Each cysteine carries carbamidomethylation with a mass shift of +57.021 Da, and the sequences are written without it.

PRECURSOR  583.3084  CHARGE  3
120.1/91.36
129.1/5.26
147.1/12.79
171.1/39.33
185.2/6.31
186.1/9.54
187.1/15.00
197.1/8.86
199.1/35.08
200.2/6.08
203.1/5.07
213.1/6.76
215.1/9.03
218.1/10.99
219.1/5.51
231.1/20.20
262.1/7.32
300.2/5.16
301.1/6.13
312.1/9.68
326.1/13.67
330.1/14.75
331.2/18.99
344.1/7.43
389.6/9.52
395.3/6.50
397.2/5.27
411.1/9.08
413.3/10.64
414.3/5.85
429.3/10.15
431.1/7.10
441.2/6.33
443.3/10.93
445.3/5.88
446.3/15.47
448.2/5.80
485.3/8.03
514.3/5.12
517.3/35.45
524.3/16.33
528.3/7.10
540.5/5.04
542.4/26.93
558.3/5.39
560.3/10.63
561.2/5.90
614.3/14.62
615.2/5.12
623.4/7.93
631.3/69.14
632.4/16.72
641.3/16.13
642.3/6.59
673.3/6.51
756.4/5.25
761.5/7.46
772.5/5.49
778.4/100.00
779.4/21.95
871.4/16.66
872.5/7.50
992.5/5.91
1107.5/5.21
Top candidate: VVLTEVDDVFNADLAK (high)
PTMs: none; Precursor error: -0.3 ppm; Intensity explained: 71%; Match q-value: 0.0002
Fragment assignments:
147.1 → y1 +K
218.1 → y2 +A
331.2 → y3 +L
446.3 → y4 +D
517.3 → y5 +A
631.3 → y6 +N
778.4 → y7 +F
992.5 → y9 +DV
1107.5 → y10 +D
199.1 → b2 +VV
312.1 → b3 +L
413.3 → b4 +T
542.4 → b5 +E
641.3 → b6 +V
756.4 → b7 +D
871.4 → b8 +D
129.1 → y1-18
429.3 → y4-17
614.3 → y6-17
761.5 → y7-17
395.3 → b4-18
524.3 → b5-18
623.4 → b6-18
171.1 → a2
514.3 → a5
120.1 → imm F
615.2 → y6-17+i
632.4 → y6+i
642.3 → b6+i
779.4 → y7+i
872.5 → b8+i

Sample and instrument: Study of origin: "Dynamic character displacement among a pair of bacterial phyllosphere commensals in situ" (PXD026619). The study's record names Rhizobium sp. Leaf68 and Sphingomonas sp. Leaf257. Proteins were digested with trypsin. Run on Orbitrap Fusion, fragmented with HCD. Low-resolution MS/MS; allow 0.5 m/z on fragment masses.